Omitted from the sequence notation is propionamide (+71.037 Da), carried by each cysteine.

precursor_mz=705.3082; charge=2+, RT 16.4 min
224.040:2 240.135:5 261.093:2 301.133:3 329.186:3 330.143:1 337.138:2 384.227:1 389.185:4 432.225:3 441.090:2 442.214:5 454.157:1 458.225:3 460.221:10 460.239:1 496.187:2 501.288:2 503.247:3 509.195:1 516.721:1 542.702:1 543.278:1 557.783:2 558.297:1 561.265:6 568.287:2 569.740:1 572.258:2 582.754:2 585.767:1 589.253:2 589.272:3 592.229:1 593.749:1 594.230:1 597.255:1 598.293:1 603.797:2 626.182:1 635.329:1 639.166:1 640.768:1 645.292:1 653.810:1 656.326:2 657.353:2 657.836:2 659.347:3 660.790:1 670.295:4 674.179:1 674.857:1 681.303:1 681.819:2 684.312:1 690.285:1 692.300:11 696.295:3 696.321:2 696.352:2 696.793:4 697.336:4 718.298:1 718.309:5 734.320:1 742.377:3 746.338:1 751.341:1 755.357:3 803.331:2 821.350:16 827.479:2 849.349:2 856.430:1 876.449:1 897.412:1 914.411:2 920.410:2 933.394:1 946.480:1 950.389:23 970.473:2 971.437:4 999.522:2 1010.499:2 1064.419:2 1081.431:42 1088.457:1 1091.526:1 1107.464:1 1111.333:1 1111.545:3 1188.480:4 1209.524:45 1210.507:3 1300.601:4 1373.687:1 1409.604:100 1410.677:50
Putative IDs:
* AEKMEEMEQER (0.99)
PTMs: none
Molecular formula: C55H92N16O23S2
Calculated monoisotopic mass: 1408.5963 Da
Precursor mass error: +4.0 ppm
Intensity explained: 60%
Backbone bonds with an ion: 7 of 10
Measured neutral mass: 1408.602 Da
Explained peaks:
* 1409.604 = precursor
* 1209.524 = y9
* 1081.431 = y8
* 950.389 = y7
* 821.350 = y6
* 692.300 = y5
* 460.221 = b4
* 561.265 = y4
* 718.309 = b6
* 442.214 = b4-H2O
* 696.793 = precursor-NH3²⁺
* 389.185 = int. EKM
* 432.225 = y3
* 589.272 = b5
* 696.295 = precursor-H2O²⁺
* 329.186 = b3
* 803.331 = y6-H2O
* 1064.419 = y8-NH3
* 849.349 = b7
* 1088.457 = b9-H2O
* 660.790 = y10-H2O²⁺

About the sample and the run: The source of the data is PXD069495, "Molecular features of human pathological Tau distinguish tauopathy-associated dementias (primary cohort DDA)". The sample under study is from Homo sapiens. Conditions of this sample: material: cerebral cortex; clinical group: Alzheimer disease; extract: sarkosyl-insoluble fraction. Peptides were produced with trypsin as the protease. These spectra were measured on timsTOF Pro.